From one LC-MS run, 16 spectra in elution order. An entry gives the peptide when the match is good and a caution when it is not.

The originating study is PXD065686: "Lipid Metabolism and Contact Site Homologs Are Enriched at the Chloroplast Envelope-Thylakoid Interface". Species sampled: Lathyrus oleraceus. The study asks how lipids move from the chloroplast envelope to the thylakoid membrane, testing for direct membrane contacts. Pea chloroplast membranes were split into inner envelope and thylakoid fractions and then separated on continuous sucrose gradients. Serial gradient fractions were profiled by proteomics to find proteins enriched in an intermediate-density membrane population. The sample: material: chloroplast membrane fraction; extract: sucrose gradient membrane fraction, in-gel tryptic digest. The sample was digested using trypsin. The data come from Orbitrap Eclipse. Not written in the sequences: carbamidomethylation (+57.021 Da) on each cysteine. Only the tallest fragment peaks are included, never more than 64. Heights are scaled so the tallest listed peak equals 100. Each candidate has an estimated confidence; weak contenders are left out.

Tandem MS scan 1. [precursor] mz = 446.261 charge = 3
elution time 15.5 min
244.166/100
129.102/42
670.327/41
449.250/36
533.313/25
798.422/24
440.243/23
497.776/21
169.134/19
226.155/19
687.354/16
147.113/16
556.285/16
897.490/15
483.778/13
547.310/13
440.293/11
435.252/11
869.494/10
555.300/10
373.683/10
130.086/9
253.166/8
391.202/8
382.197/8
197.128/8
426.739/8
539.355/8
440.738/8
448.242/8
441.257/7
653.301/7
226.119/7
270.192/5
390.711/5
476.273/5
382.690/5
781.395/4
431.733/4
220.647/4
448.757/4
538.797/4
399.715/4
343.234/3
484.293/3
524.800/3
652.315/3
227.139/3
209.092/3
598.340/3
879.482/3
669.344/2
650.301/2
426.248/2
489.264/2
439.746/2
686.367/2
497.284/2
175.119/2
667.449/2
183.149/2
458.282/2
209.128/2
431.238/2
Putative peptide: LRGNN[Deamidated]NKVPVPK
Match probability: 0.50
Next best: LRGNNN[Deamidated]KVPVPK, 0.50
Peak identities for the first candidate:
* 244.166 = y2
* 129.102 = y1-H2O
* 670.327 = b6
* 449.250 = b8²⁺
* 798.422 = b7
* 440.243 = b8-H2O²⁺
* 497.776 = b9²⁺
* 169.134 = int(VP-CO)
* 226.155 = y2-H2O
* 147.113 = y1
* 556.285 = b5
* 897.490 = b8
* 547.310 = b10²⁺
* 869.494 = a8
* 130.086 = y1-NH3
* 253.166 = b2-NH3
* 391.202 = b7-NH3²⁺
* 197.128 = int(VP)
* 539.355 = y5
* 440.738 = b8-NH3²⁺
* 441.257 = b4
* 653.301 = b6-NH3
* 270.192 = b2
* 390.711 = b7-H2O²⁺
* 781.395 = b7-NH3
* 220.647 = y4²⁺
* 538.797 = b10-NH3²⁺
* 399.715 = b7²⁺
* 343.234 = y3
* 652.315 = b6-H2O
* 227.139 = y2-NH3
* 879.482 = b8-H2O
* 489.264 = b9-NH3²⁺
* 667.449 = y6

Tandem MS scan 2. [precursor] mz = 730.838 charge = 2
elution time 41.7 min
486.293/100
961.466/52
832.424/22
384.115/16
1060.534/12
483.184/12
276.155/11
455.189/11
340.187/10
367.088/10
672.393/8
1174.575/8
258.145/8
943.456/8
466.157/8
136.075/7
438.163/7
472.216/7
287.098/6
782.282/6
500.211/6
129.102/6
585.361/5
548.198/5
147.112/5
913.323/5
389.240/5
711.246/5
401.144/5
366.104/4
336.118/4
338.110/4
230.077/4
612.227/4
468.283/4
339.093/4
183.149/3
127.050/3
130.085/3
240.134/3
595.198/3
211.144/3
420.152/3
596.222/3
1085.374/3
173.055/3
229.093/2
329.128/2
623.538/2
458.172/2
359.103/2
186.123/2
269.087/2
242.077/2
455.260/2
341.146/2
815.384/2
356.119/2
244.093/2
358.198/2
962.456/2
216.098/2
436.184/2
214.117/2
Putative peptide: GN[Deamidated]NNVECSVPLEK
Match probability: 0.95
Next best: none close
Order not shown by the fragments: G1-N2
Peak identities:
* 486.293 = y4
* 961.466 = y8
* 832.424 = y7
* 384.115 = b4-NH3
* 1060.534 = y9
* 483.184 = b5-NH3
* 276.155 = y2
* 340.187 = int(PLE)
* 672.393 = y6
* 1174.575 = y10
* 258.145 = y2-H2O
* 943.456 = y8-H2O
* 472.216 = a5
* 287.098 = b3
* 500.211 = b5
* 129.102 = y1-H2O
* 585.361 = y5
* 147.112 = y1
* 389.240 = y3
* 401.144 = b4
* 230.077 = int(N[Deamidated]N)
* 612.227 = b6-NH3
* 468.283 = y4-H2O
* 183.149 = int(PL-CO)
* 130.085 = y1-NH3
* 211.144 = int(PL)
* 173.055 = b2
* 229.093 = int(NN)
* 186.123 = int(NV-CO)
* 269.087 = b3-H2O
* 214.117 = int(NV)

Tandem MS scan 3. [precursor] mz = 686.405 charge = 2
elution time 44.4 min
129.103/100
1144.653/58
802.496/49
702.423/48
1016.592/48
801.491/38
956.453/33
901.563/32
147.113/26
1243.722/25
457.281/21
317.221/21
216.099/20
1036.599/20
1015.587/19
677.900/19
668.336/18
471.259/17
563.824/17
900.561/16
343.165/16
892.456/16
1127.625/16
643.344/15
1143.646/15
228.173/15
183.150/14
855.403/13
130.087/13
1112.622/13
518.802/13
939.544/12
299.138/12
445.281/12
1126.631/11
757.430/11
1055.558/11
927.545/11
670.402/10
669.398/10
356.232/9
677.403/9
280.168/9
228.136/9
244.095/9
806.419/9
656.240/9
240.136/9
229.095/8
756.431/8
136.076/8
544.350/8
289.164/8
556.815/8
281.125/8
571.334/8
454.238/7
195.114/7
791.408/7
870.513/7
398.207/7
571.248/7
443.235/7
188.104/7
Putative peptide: KVQDVVGTVQGIK via the M+1 peak
Match probability: 0.99
Next best: none close
Order not shown by the fragments: K1-V2, G7-T8, G11-I12
Peak identities:
* 129.103 = y1-H2O
* 1144.653 = y11 M+1
* 802.496 = y8 M+1
* 702.423 = y7
* 1016.592 = y10 M+1
* 801.491 = y8
* 901.563 = y9 M+1
* 147.113 = y1
* 317.221 = y3
* 1015.587 = y10
* 677.900 = parent-NH3²⁺ M+1
* 471.259 = b4
* 900.561 = y9
* 343.165 = int(VQD)
* 1143.646 = y11
* 228.173 = b2
* 130.087 = y1-NH3
* 518.802 = b10-H2O²⁺
* 445.281 = y4
* 670.402 = b6 M+1
* 669.398 = b6
* 356.232 = b3
* 677.403 = parent-NH3²⁺
* 544.350 = y5
* 454.238 = b4-NH3

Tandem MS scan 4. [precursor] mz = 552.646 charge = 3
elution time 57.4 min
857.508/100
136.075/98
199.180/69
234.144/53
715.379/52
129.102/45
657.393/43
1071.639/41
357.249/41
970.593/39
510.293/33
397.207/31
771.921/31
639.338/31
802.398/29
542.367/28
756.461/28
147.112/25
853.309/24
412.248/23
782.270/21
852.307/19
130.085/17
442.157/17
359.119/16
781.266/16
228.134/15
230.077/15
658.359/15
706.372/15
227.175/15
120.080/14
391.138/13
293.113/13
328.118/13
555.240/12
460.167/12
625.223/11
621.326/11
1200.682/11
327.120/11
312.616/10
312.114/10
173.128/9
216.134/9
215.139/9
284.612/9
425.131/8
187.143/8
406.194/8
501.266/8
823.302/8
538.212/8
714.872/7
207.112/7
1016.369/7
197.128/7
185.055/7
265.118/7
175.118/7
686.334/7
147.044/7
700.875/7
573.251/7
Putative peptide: ILNN[Deamidated]ETITVDGKPIK
Match probability: 0.85
Next best: ILN[Deamidated]NETITVDGKPIK, 0.10
Order not shown by the fragments: G11-K12, P13-I14
Peak identities for the first candidate:
* 857.508 = y8
* 199.180 = a2
* 715.379 = y13²⁺
* 129.102 = y1-H2O
* 657.393 = y6
* 1071.639 = y10
* 357.249 = y3
* 970.593 = y9
* 771.921 = y14²⁺
* 542.367 = y5
* 756.461 = y7
* 147.112 = y1
* 130.085 = y1-NH3
* 359.119 = int(NN[Deamidated]E)
* 228.134 = int(LN)
* 230.077 = int(NN[Deamidated])
* 658.359 = y12²⁺
* 706.372 = y13-H2O²⁺
* 227.175 = b2
* 460.167 = int(NN[Deamidated]ET)
* 1200.682 = y11
* 215.139 = int(TI)
* 187.143 = int(TI-CO)
* 197.128 = int(TI-H2O)
* 686.334 = b6

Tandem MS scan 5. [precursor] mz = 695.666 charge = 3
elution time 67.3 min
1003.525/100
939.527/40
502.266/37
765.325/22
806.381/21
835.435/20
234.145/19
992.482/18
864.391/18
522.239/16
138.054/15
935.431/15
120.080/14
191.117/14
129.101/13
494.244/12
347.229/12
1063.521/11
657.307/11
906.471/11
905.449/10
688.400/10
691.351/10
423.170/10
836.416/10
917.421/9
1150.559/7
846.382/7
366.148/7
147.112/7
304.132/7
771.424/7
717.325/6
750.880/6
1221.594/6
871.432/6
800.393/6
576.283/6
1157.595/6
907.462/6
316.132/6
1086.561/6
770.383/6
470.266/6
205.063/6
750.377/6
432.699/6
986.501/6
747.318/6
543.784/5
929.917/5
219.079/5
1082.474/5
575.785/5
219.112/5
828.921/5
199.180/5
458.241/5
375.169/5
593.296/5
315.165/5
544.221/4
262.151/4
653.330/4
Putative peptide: AFM[Oxidation]GVGEGVAMPAM[Dioxidation]NNILSK
Match probability: 0.70
Next best: AFM[Oxidation]GVGEGVAM[Dioxidation]PAMNNILSK, 0.20
Peak identities for the first candidate:
* 765.325 = b8
* 234.145 = y2
* 864.391 = b9
* 522.239 = b5
* 935.431 = b10
* 120.080 = imm. F
* 191.117 = a2
* 129.101 = y1-H2O
* 494.244 = a5
* 347.229 = y3
* 905.449 = y8-NH3
* 688.400 = y6
* 423.170 = b4
* 917.421 = b10-H2O
* 1150.559 = y10
* 846.382 = b9-H2O
* 366.148 = b3
* 147.112 = y1
* 304.132 = int(M[Oxidation]GV)
* 1221.594 = y11
* 871.432 = b10-CH4SO
* 800.393 = b9-CH4SO
* 576.283 = y10²⁺ M+1
* 747.318 = b8-H2O
* 575.785 = y10²⁺
* 219.112 = b2
* 458.241 = b5-CH4SO

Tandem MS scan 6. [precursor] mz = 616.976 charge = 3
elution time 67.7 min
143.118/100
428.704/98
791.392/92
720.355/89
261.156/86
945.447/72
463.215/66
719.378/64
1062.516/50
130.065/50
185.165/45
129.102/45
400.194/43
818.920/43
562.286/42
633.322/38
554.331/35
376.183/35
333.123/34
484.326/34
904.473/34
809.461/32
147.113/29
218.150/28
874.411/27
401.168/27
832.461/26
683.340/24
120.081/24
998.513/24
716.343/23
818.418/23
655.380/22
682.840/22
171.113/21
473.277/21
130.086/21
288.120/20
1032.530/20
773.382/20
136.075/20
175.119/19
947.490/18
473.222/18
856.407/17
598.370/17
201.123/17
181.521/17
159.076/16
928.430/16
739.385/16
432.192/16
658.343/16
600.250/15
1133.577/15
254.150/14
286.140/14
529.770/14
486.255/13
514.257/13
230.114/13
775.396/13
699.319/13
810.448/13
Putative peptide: NAM[Oxidation]VGGAVTGALASAVSN[Deamidated]NK
Match probability: 0.95
Next best: none close
Order not shown by the fragments: N1-M3, G5-V8
Peak identities:
* 143.118 = int(AV-CO)
* 791.392 = y8
* 720.355 = y7
* 261.156 = y2
* 945.447 = b11
* 463.215 = y4
* 129.102 = y1-H2O
* 562.286 = y5
* 633.322 = y6
* 376.183 = y3
* 333.123 = b3
* 904.473 = y9
* 147.113 = y1
* 874.411 = b10
* 716.343 = b8
* 171.113 = int(AV)
* 130.086 = y1-NH3
* 1032.530 = y11
* 773.382 = y8-H2O
* 856.407 = b10-H2O
* 201.123 = int(VT)
* 159.076 = int(TG)
* 928.430 = b11-NH3
* 432.192 = b4
* 600.250 = b7-NH3
* 1133.577 = y12
* 230.114 = int(TGA)
* 699.319 = b8-NH3

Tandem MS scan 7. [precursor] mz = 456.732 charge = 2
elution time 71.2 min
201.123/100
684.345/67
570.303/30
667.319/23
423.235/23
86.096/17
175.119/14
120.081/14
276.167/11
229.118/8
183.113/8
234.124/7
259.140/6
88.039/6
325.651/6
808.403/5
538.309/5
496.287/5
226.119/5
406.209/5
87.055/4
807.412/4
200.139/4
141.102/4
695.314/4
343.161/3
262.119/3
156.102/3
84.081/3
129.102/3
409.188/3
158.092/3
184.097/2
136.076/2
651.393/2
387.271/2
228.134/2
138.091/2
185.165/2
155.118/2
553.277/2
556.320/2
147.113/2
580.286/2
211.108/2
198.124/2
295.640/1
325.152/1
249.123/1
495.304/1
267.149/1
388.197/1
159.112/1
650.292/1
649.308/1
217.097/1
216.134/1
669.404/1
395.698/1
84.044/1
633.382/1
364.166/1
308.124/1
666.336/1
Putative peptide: N[Deamidated]LNFFTR
Match probability: 0.98
Next best: none close
Order not shown by the fragments: N1-L2
Peak identities:
* 201.123 = a2
* 684.345 = y5
* 570.303 = y4
* 667.319 = y5-NH3
* 423.235 = y3
* 86.096 = imm. L/I
* 175.119 = y1
* 120.081 = imm. F
* 276.167 = y2
* 229.118 = b2
* 234.124 = int(NF-CO)
* 259.140 = y2-NH3
* 88.039 = a1
* 406.209 = y3-NH3
* 87.055 = imm. N
* 200.139 = int(LN-CO)
* 343.161 = b3
* 262.119 = int(NF)
* 409.188 = int(NFF)
* 158.092 = y1-NH3
* 228.134 = int(LN)
* 553.277 = y4-NH3
* 211.108 = b2-H2O
* 325.152 = b3-H2O
* 249.123 = int(FT)
* 666.336 = y5-H2O

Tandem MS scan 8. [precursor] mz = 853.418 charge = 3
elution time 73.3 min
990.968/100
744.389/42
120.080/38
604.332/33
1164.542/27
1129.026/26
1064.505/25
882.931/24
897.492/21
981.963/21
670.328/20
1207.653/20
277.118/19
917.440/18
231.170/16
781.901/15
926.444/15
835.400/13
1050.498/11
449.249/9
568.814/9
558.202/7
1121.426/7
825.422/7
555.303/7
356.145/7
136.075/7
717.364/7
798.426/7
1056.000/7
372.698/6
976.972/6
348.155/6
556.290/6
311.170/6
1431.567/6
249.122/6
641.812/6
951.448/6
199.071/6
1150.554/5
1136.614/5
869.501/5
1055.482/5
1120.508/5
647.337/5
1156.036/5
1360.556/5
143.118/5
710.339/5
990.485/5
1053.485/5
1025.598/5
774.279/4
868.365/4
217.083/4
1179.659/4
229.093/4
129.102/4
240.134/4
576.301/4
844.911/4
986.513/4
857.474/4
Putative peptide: LRGNNN[Deamidated]KVPAAAPEESDSEFEAVI
Match probability: 0.50
Next best: LRGNN[Deamidated]NKVPAAAPEESDSEFEAVI, 0.25; LRGN[Deamidated]NNKVPAAAPEESDSEFEAVI, 0.20
Peak identities for the first candidate:
* 990.968 = b19²⁺
* 120.080 = imm. F
* 604.332 = b12²⁺
* 1164.542 = b22²⁺
* 1129.026 = b21²⁺
* 1064.505 = b20²⁺
* 882.931 = b17²⁺
* 897.492 = b8
* 981.963 = b19-H2O²⁺
* 670.328 = b6
* 1207.653 = b12
* 277.118 = int(EF)
* 917.440 = b18-H2O²⁺
* 231.170 = y2
* 781.901 = b15²⁺
* 926.444 = b18²⁺
* 1050.498 = y20-H2O²⁺
* 449.249 = b8²⁺
* 568.814 = b11²⁺
* 558.202 = int(PEESD)
* 825.422 = b16²⁺
* 555.303 = b5
* 356.145 = int(PEE)
* 798.426 = b7
* 1056.000 = b20-NH3²⁺
* 348.155 = int(FEA)
* 311.170 = int(PAAA)
* 249.122 = int(EF-CO)
* 199.071 = int(ES-H2O)
* 1136.614 = b11
* 869.501 = a8
* 1120.508 = b21-NH3²⁺
* 1156.036 = b22-NH3²⁺
* 217.083 = int(ES)
* 1179.659 = a12
* 229.093 = int(NN)
* 240.134 = int(PAA)

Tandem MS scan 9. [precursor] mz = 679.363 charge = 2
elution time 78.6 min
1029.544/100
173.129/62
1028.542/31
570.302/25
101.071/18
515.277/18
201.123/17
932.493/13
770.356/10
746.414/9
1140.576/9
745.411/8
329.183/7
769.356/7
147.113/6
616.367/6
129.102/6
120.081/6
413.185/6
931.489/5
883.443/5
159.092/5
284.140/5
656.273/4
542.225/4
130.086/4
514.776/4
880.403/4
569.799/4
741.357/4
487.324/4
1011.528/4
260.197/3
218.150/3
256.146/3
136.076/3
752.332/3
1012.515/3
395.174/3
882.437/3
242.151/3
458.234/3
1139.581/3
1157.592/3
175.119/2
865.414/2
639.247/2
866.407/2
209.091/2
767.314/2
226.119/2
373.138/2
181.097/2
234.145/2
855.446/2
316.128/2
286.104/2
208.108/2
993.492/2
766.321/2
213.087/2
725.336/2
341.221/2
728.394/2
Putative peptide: SLQPWEENLLK via the M+1 peak
Match probability: 0.99
Next best: none close
Order not shown by the fragments: S1-L2, N8-L9
Peak identities:
* 1029.544 = y8 M+1
* 173.129 = a2
* 1028.542 = y8
* 570.302 = y9-H2O²⁺ M+1
* 101.071 = imm. Q
* 515.277 = y8²⁺ M+1
* 201.123 = b2
* 932.493 = y7 M+1
* 770.356 = int(PWEENL) M+1
* 746.414 = y6 M+1
* 1140.576 = y9-NH3 M+1
* 745.411 = y6
* 329.183 = b3
* 769.356 = int(PWEENL)
* 147.113 = y1
* 616.367 = y5
* 129.102 = y1-H2O
* 413.185 = int(PWE)
* 931.489 = y7
* 159.092 = imm. W
* 542.225 = int(PWEE)
* 130.086 = y1-NH3
* 514.776 = y8²⁺
* 569.799 = y9-H2O²⁺
* 741.357 = b6
* 487.324 = y4
* 260.197 = y2
* 395.174 = int(PWE-H2O)
* 1139.581 = y9-NH3
* 373.138 = int(EEN)
* 341.221 = int(NLL)

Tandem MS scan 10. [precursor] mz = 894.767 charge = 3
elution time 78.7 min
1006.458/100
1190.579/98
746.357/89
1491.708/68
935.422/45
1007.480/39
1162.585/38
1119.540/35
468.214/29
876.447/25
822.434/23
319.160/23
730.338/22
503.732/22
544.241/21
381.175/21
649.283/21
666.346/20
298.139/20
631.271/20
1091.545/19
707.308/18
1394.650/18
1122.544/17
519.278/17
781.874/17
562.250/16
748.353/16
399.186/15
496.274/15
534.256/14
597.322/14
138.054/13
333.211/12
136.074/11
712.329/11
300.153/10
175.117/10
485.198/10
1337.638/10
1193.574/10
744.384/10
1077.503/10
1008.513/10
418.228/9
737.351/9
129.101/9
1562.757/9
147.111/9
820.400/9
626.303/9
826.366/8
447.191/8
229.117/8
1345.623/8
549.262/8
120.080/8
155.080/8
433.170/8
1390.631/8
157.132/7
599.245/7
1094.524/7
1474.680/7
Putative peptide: GRDGGTYIDAIAPGGSADNAGVFTVGDK via the M+1 peak
Match probability: 0.99
Next best: none close
Order not shown by the fragments: G1-T6, G15-S16, D18-A20, G21-V22, G26-D27
Peak identities:
* 1006.458 = b10
* 1190.579 = b12
* 746.357 = y16²⁺
* 1491.708 = y16
* 935.422 = b9
* 1162.585 = a12
* 1119.540 = b11
* 468.214 = b9²⁺
* 876.447 = y9-NH3
* 822.434 = y8
* 319.160 = y3
* 503.732 = b10²⁺
* 544.241 = b6
* 666.346 = y6
* 1091.545 = a11
* 707.308 = b7
* 1394.650 = y15
* 1122.544 = y11
* 519.278 = y5
* 781.874 = y17²⁺
* 136.074 = imm. Y
* 300.153 = int(IDA)
* 485.198 = int(PGGSAD)
* 1337.638 = y14
* 1193.574 = y12
* 418.228 = y4
* 737.351 = y16-H2O²⁺
* 129.101 = y1-H2O
* 1562.757 = y17
* 147.111 = y1
* 820.400 = b8
* 229.117 = int(ID)
* 120.080 = imm. F
* 155.080 = int(PG)
* 1474.680 = y16-NH3

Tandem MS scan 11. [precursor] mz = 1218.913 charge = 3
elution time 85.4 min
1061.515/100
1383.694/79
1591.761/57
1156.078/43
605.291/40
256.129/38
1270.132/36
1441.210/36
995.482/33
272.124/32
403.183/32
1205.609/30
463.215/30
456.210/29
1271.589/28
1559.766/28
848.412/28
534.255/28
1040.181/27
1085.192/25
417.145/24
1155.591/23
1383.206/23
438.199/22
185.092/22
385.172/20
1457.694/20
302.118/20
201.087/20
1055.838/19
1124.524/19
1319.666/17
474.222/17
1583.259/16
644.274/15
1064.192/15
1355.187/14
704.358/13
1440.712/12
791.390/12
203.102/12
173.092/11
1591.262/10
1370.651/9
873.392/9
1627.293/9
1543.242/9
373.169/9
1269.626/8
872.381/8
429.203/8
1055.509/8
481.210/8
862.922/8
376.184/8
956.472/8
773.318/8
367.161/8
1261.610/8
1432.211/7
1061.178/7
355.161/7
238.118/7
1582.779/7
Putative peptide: TTAEAPGM[Oxidation]NGAVEVPRPTN[Deamidated]TSVSVFEFGSVAASNDK
Match probability: 0.90
Next best: none close
Order not shown by the fragments: A3-E4, P6-M8, P15-V22, N34-K36
Peak identities:
* 1383.694 = y27²⁺
* 1156.078 = y22²⁺
* 605.291 = y6
* 256.129 = b3-H2O
* 1270.132 = y24²⁺
* 1441.210 = y28²⁺ M+1
* 995.482 = y10
* 272.124 = int(AEA)
* 403.183 = b4
* 1205.609 = y23²⁺
* 463.215 = y4
* 456.210 = b5-H2O
* 1271.589 = y12
* 848.412 = y9
* 534.255 = y5
* 185.092 = b2-H2O
* 385.172 = b4-H2O
* 1457.694 = y14
* 302.118 = int(PGM[Oxidation])
* 201.087 = int(AE)
* 1124.524 = y11
* 1319.666 = y25²⁺
* 474.222 = b5
* 1355.187 = y26²⁺
* 704.358 = y7
* 1440.712 = y28²⁺
* 791.390 = y8
* 203.102 = b2
* 173.092 = int(TA)
* 1591.262 = y31²⁺
* 1370.651 = y13
* 481.210 = int(FEFG)
* 376.184 = y3
* 1261.610 = y24-NH3²⁺
* 1432.211 = y28-NH3²⁺
* 355.161 = int(EAPG)

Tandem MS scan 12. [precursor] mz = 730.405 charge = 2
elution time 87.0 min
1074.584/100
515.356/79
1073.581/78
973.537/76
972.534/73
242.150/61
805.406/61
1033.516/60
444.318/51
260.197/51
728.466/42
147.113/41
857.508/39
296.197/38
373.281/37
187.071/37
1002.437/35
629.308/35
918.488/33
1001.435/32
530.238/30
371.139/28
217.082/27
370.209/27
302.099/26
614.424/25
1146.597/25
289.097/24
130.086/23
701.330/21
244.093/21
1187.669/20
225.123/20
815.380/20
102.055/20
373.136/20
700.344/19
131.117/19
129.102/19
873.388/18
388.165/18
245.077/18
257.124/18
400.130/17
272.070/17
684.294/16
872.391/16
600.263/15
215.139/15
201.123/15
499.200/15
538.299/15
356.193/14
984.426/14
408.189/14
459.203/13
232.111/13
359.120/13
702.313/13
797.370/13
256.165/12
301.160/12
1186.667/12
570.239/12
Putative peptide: LSLLDIGN[Deamidated]NSLTAK
Match probability: 0.45
Next best: LSLLDIGNN[Deamidated]SLTAK, 0.40
Peak identities for the first candidate:
* 805.406 = y8
* 1033.516 = y10
* 147.113 = y1
* 296.197 = b3-H2O
* 918.488 = y9
* 1146.597 = y11
* 130.086 = y1-NH3
* 129.102 = y1-H2O
* 201.123 = b2

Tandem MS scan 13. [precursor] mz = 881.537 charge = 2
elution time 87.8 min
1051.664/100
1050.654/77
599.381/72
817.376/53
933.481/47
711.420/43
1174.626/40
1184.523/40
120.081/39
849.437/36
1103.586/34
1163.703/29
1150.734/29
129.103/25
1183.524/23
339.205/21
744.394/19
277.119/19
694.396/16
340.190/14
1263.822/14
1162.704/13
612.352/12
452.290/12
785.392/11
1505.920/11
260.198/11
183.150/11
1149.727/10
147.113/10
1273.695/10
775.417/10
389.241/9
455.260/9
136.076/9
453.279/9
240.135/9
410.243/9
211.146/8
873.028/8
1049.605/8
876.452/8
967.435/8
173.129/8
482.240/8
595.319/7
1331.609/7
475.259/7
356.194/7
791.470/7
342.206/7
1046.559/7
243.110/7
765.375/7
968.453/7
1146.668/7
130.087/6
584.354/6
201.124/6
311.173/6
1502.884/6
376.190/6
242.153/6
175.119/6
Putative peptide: KQNQLVPLQIPLELK via the M+1 peak
Match probability: 0.99
Next best: none close
Order not shown by the fragments: K1-L5, P7-Q9, P11-L12
Peak identities:
* 1051.664 = y9 M+1
* 1050.654 = y9
* 599.381 = y5
* 711.420 = b6
* 1163.703 = b10 M+1
* 1150.734 = y10 M+1
* 129.103 = y1-H2O
* 339.205 = int(PLQ)
* 694.396 = b6-NH3
* 340.190 = int(PLE)
* 1162.704 = b10
* 612.352 = b5
* 452.290 = int(PLQI)
* 260.198 = y2
* 1149.727 = y10
* 147.113 = y1
* 389.241 = y3
* 455.260 = int(NQLV)
* 240.135 = b2-NH3
* 1049.605 = b9
* 482.240 = b4-NH3
* 595.319 = b5-NH3
* 356.194 = int(NQL)
* 130.087 = y1-NH3
* 584.354 = a5

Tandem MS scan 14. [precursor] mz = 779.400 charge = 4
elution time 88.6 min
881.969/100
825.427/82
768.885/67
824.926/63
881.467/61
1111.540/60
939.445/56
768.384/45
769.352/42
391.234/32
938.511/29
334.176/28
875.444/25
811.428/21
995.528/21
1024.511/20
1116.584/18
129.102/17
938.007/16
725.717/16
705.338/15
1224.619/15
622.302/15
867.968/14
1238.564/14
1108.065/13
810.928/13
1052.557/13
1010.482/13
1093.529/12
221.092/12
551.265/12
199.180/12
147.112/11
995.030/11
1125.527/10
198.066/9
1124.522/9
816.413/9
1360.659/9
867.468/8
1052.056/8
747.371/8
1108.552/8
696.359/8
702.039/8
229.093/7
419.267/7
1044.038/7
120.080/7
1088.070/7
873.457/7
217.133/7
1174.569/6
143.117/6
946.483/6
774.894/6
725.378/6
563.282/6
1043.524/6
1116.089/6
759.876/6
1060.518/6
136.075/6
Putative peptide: KFASEFNSSGRPLNILINNAGIM[Oxidation]ACPFK via the M+2 peak
Match probability: 0.99
Next best: none close
Order not shown by the fragments: K1-F2, A3-E5, F6-N14, I22-M23, P26-F27
Peak identities:
* 881.969 = b16²⁺ M+1
* 825.427 = b15²⁺ M+1
* 768.885 = b14²⁺ M+1
* 824.926 = b15²⁺
* 881.467 = b16²⁺
* 939.445 = y8
* 768.384 = b14²⁺
* 391.234 = y3
* 938.511 = b17²⁺ M+1
* 875.444 = y8-CH4SO
* 995.528 = b18²⁺ M+1
* 1116.584 = b21²⁺ M+1
* 129.102 = y1-H2O
* 938.007 = b17²⁺
* 725.717 = b20³⁺ M+1
* 705.338 = y6-CH4SO
* 622.302 = y5
* 1238.564 = y11
* 1052.557 = b19²⁺ M+1
* 1010.482 = y9
* 551.265 = y4
* 147.112 = y1
* 995.030 = b18²⁺
* 1125.527 = y10 M+1
* 1124.522 = y10
* 816.413 = b15-NH3²⁺
* 1052.056 = b19²⁺
* 120.080 = imm. F
* 1174.569 = y11-CH4SO
* 946.483 = y26³⁺
* 725.378 = b20³⁺
* 563.282 = b5
* 1116.089 = b21²⁺
* 759.876 = b14-NH3²⁺
* 1060.518 = y10-CH4SO

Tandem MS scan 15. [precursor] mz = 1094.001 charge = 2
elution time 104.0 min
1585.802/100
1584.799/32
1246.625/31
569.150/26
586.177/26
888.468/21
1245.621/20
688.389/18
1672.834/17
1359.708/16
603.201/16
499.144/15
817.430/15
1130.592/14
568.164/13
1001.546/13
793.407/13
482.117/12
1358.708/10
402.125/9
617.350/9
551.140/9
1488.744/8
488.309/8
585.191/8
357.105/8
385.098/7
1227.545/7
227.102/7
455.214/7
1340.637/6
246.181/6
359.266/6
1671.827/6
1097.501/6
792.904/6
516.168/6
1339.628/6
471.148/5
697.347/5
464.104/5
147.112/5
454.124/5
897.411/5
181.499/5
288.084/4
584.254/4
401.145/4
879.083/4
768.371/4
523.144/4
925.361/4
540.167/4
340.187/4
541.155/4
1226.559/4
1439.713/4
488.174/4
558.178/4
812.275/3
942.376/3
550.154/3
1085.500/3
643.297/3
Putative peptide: N[Deamidated]GDNNSPELDELAEAEELVK
Match probability: 0.95
Next best: none close
Order not shown by the fragments: N1-D3, P7-E8
Peak identities:
* 1584.799 = y14
* 1246.625 = y11 M+1
* 586.177 = b6-NH3
* 888.468 = y8
* 1245.621 = y11
* 688.389 = y6
* 1359.708 = y12 M+1
* 603.201 = b6
* 499.144 = b5-NH3
* 817.430 = y7
* 1130.592 = y10
* 1001.546 = y9
* 1358.708 = y12
* 402.125 = b4
* 617.350 = y5
* 488.309 = y4
* 585.191 = b6-H2O
* 385.098 = b4-NH3
* 227.102 = int(PE)
* 455.214 = int(PELD)
* 246.181 = y2
* 359.266 = y3
* 1671.827 = y15
* 792.904 = y14²⁺
* 516.168 = b5
* 147.112 = y1
* 288.084 = b3
* 584.254 = int(PELDE)
* 401.145 = int(GDNN)
* 925.361 = b9-NH3
* 340.187 = int(PEL)
* 488.174 = a5
* 812.275 = b8-NH3
* 942.376 = b9

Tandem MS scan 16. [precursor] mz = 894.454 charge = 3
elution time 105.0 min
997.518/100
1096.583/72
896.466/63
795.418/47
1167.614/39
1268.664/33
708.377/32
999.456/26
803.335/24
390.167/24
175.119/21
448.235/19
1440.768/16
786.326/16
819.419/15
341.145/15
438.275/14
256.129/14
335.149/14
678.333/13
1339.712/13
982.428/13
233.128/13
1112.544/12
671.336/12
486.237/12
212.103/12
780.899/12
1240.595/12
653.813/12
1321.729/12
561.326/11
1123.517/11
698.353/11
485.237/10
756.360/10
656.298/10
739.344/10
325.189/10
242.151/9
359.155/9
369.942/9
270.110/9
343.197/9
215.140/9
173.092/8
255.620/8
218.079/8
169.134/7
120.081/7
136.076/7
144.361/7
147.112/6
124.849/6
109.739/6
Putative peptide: LENQGNM[Oxidation]PVLQTATAVTTSFLICR via the M+1 peak
Match probability: 0.99
Next best: none close
Order not shown by the fragments: L1-Q4, G5-N6, P8-V9
Peak identities:
* 997.518 = y8
* 1096.583 = y9
* 896.466 = y7
* 795.418 = y6
* 1167.614 = y10
* 1268.664 = y11
* 708.377 = y5
* 999.456 = b9
* 803.335 = b7
* 175.119 = y1
* 448.235 = y3
* 1440.768 = y13
* 335.149 = y2
* 1339.712 = y12
* 982.428 = b9-NH3
* 1112.544 = b10
* 1240.595 = b11
* 561.326 = y4
* 485.237 = b4
* 656.298 = b6
* 325.189 = int(LQT-H2O)
* 242.151 = int(LQ)
* 343.197 = int(LQT)
* 215.140 = a2
* 173.092 = int(TA)
* 120.081 = imm. F